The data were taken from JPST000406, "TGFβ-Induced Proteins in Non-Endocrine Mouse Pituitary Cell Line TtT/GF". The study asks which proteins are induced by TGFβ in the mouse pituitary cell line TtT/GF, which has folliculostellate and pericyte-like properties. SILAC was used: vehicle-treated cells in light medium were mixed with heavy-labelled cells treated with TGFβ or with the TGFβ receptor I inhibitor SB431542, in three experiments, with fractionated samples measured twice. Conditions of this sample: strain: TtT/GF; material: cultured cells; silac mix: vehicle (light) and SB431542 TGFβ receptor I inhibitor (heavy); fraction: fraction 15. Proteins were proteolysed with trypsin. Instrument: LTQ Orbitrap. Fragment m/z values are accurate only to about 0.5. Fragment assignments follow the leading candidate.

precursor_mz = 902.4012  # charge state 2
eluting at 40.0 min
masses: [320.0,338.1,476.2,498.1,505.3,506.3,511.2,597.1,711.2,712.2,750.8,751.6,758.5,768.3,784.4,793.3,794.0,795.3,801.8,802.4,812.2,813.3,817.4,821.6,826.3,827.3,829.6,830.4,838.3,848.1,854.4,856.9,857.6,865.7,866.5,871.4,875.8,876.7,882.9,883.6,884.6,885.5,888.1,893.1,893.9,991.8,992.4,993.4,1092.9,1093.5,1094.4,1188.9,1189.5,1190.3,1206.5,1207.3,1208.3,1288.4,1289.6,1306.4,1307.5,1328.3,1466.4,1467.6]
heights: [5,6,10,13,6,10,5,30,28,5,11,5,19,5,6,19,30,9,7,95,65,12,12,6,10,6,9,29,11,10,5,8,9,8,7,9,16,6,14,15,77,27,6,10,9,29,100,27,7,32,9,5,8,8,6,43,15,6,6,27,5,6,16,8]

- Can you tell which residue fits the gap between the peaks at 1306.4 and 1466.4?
  Gap of 160.0 observed, consistent with residue mass 160.0 for cysteine (C) with carbamidomethylation.

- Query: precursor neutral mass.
  The expression (m/z − 1.00728) × 2 evaluates to 1802.788 Da.

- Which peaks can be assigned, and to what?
  320.0 b3-H2O | 338.1 b3 | 476.2 y3 | 498.1 b4 | 597.1 b5 | 711.2 b6 | 712.2 b6 iso1 | 793.3 y13-H2O 2+ | 802.4 y13 2+ | 812.2 b7 | 813.3 b7 iso1 | 826.3 b14 2+ | 838.3 y6 | 893.1 precursor-H2O 2+ | 992.4 y8 | 993.4 y8 iso1 | 1093.5 y9 | 1094.4 y9 iso1 | 1189.5 y10-H2O | 1190.3 y10-NH3 | 1207.3 y10 | 1208.3 y10 iso1 | 1288.4 y11-H2O | 1289.6 y11-NH3 | 1306.4 y11 | 1307.5 y11 iso1 | 1328.3 b12 | 1466.4 y12 | 1467.6 y12 iso1

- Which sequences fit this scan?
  {"AEHC[Carbamidomethyl]VNTPGSFQC[Carbamidomethyl]YK[Label:13C(6)]": "confident, 99%"}